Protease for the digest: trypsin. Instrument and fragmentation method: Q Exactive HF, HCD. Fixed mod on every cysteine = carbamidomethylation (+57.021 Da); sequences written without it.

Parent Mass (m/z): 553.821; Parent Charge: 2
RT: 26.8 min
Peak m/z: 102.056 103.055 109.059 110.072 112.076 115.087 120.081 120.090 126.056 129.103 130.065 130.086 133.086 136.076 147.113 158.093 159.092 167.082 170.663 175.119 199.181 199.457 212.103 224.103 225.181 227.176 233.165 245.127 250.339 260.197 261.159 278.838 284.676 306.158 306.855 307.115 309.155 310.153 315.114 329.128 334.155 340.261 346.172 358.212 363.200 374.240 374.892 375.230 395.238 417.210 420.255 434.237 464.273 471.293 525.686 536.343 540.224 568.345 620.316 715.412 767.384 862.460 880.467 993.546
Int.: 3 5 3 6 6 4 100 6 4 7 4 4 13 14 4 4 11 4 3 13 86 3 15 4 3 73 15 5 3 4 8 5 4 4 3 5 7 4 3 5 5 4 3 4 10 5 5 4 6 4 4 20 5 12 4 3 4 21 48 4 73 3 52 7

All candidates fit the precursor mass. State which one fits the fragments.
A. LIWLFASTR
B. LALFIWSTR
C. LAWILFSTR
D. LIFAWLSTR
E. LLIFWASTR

Answer: E
Matches among the b and y ions: 6 for A, 3 for B, 3 for C, 6 for D and 9 for E.

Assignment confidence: confident, 99%
Fragment ions: 175.119 [y1] | 363.200 [y3] | 434.237 [y4] | 620.316 [y5] | 767.384 [y6] | 880.467 [y7] | 993.546 [y8] | 227.176 [b2] | 340.261 [b3] | 158.093 [y1-NH3] | 346.172 [y3-NH3] | 417.210 [y4-NH3] | 862.460 [y7-H2O] | 199.181 [a2] | 233.165 [int. IF-CO] | 261.159 [int. IF] | 306.158 [int. FW-CO] | 334.155 [int. FW] | 120.081 [imm(F)] | 159.092 [imm(W)]